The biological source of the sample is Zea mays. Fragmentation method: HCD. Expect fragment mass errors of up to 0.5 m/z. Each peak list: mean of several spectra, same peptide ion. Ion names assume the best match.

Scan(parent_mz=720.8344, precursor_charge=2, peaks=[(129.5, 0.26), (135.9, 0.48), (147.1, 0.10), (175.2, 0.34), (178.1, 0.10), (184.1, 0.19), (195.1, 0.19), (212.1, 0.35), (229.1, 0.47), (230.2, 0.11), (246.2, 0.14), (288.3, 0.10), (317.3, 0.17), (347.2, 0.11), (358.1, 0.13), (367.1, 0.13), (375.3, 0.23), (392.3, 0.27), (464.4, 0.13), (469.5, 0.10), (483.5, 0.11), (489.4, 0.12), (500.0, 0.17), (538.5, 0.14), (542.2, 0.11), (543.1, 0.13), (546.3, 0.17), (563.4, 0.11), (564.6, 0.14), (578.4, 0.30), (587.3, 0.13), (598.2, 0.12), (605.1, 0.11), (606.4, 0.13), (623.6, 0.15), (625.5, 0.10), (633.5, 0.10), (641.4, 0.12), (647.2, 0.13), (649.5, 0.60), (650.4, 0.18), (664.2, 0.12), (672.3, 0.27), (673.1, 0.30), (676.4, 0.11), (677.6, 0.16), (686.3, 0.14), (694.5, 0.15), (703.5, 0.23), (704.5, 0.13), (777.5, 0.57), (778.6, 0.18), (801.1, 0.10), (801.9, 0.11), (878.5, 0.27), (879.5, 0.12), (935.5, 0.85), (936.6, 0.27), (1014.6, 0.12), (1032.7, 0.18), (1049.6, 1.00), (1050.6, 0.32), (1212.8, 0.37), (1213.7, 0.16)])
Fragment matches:
y_1 175.2
y_2 246.2
y_3 317.3
y_4 464.4
y_5 578.4
y_6 649.5
y_7 777.5
y_8 878.5
y_9 935.5
y_10 1049.6
y_11 1212.8
b_2 229.1
b_3 392.3
b_5 563.4
b_2-NH3 212.1
b_3-NH3 375.3
b_5-NH3 546.3
y_6+i 650.4
y_7+i 778.6
y_8+i 879.5
y_9+i 936.6
y_10+i 1050.6
y_11+i 1213.7
Best match: NNYNGTQANFAAR, probability 99%
Modified residues: none
Elemental formula: C60H89N21O21
Theoretical neutral mass: 1439.6542 Da
Matched intensity: 55%
Order not shown by the fragments: none